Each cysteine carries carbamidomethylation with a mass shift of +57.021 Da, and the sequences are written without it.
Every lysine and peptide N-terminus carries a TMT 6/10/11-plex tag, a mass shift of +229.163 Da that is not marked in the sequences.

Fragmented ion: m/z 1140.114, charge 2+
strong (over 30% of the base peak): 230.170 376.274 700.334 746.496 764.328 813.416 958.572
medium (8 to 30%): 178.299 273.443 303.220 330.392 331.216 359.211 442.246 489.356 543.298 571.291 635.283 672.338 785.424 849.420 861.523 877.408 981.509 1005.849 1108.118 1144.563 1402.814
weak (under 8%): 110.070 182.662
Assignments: y1 at 376.274, y2 at 489.356, y5 at 746.496, y6 at 861.523, y7 at 958.572, y11 at 1402.814, b1 at 359.211, b3 at 635.283, b4 at 764.328, b5 at 877.408, b2-CH4SO at 442.246, b3-CH4SO at 571.291, b4-CH4SO at 700.334, b5-CH4SO at 813.416, b7-CH4SO at 981.509, b8-CH4SO at 1144.563, a1 at 331.216, a5 at 849.420, p-CH4SO++ at 1108.118, intact tag at 230.170
Peptide candidates:
- EM[Oxidation]EEIPAYLPN[Deamidated]GTVLK | confident, 99%
Modified residues: oxidation on M2 and deamidation on N11
Share of listed intensity explained: 84%
Protein: Lysine-specific demethylase 5B (Kdm5b, Q80Y84)
Location: 996-1011
Species: Mus musculus

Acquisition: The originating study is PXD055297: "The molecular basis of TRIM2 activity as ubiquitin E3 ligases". Species in the dataset: Homo sapiens and Mus musculus. The proteins were cleaved with trypsin. Fragmentation type: HCD.